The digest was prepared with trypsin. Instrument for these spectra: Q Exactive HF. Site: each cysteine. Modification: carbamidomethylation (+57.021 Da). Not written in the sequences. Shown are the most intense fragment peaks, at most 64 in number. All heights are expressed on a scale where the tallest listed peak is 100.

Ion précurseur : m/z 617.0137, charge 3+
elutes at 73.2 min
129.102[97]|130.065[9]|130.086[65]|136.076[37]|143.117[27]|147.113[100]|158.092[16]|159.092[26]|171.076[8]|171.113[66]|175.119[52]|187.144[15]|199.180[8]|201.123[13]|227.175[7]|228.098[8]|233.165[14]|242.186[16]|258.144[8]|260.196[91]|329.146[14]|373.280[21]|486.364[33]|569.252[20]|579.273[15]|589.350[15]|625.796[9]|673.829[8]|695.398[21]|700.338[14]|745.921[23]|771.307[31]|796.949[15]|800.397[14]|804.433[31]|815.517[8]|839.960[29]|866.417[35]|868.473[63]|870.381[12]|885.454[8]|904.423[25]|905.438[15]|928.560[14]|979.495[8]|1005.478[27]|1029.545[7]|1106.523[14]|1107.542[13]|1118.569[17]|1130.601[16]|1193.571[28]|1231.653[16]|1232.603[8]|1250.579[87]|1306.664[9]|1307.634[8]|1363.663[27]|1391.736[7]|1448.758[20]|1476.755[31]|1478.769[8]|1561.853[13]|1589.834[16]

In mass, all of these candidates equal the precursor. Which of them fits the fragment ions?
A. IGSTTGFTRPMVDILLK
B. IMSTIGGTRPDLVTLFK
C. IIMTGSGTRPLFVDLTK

Option A. b and y ions matched in the spectrum: 15 for A, 2 for B and 3 for C.

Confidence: confident
Peak identities: y1-H2O at 129.102; y1-NH3 at 130.086; a2 at 143.117; y1 at 147.113; b2 at 171.113; y3++ at 187.144; internal IL-CO at 199.180; internal IL at 227.175; y2-H2O at 242.186; b3 at 258.144; y2 at 260.196; y3 at 373.280; y4 at 486.364; b13-NH3++ at 673.829; y12++ at 695.398; y13++ at 745.921; y15++ at 839.960; y16++ at 868.473; y8 at 928.560; b13 at 1363.663; a14 at 1448.758; b14 at 1476.755; b15 at 1589.834